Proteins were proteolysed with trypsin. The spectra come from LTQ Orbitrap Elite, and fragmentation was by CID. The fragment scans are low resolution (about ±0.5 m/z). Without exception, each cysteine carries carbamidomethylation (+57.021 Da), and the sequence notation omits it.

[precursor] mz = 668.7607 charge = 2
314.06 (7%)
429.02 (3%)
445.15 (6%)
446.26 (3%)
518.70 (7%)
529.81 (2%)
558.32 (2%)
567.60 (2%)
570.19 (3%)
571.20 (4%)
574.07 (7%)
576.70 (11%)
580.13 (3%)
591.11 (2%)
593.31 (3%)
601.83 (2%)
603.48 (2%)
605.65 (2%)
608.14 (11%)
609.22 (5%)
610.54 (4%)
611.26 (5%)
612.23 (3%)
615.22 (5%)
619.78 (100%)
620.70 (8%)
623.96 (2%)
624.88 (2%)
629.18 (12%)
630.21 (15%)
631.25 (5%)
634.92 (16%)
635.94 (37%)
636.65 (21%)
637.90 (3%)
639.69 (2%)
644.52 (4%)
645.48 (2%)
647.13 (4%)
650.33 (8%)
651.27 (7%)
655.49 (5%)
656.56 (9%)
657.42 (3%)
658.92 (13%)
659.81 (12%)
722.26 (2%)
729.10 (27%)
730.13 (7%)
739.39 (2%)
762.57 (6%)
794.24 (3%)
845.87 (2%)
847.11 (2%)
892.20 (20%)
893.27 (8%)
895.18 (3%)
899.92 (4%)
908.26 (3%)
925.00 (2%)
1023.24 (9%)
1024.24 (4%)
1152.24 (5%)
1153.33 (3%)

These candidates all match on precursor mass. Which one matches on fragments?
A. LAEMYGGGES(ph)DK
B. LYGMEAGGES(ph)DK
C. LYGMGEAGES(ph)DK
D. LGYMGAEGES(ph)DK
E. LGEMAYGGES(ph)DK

Candidate A. b and y ions that find a matching peak: 15 for A, 6 for B, 7 for C, 7 for D and 7 for E.

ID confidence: confident, 99%
Matched peaks: y3 (429.02) | y5 (615.22) | y7 (729.10) | y8 (892.20) | y9 (1023.24) | y10 (1152.24) | y10^2 (576.70) | b3 (314.06) | b4 (445.15) | b5 (608.14) | b7 (722.26) | b9 (908.26) | y6-98 (574.07) | y8-98 (794.24) | b6-18 (647.13) | a5 (580.13) | p-98^2 (619.78) | b5 13C (609.22) | y7 13C (730.13) | y8 13C (893.27) | y9 13C (1024.24) | y10 13C (1153.33)